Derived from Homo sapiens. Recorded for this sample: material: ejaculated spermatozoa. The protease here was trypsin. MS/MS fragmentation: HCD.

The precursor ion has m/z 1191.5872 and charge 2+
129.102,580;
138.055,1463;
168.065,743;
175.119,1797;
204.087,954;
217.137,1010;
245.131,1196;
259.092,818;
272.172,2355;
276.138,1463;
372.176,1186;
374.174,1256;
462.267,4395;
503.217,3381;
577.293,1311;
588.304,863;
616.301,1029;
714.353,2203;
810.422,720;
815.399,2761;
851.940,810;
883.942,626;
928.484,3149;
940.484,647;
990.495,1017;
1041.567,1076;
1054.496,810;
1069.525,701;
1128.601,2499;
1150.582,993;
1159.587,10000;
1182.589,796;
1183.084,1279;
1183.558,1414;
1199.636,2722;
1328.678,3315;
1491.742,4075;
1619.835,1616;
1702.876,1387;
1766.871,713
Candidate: MLEEIM[Oxidation]KYEASILTHDSSIR
Estimated confidence: confident
Modified residues: oxidation on M6; Molecular formula: C102H168N26O35S2; Bond coverage: 16 of 19; Protein: Fibrinogen gamma chain (FGG, P02679); Protein's organism: Homo sapiens; Neutral mass: 2381.160 Da
Fragment ions:
mz,ion
175.119,y1
217.137,a2
245.131,b2
259.092,internal EE
276.138,internal M[Oxidation]K
372.176,internal LEE
374.174,b3
462.267,y4
503.217,b4
577.293,y5
588.304,a5
616.301,b5
714.353,y6
810.422,y14 2+
815.399,y7
851.940,y15-CH4SO 2+
883.942,y15 2+
928.484,y8
940.484,y16 2+
990.495,b8-CH4SO
1041.567,y9
1054.496,b8
1069.525,y18 2+
1128.601,y10
1159.587,precursor-CH4SO 2+
1182.589,precursor-H2O 2+
1183.084,precursor-NH3 2+
1199.636,y11
1328.678,y12
1491.742,y13
1619.835,y14
1702.876,y15-CH4SO
1766.871,y15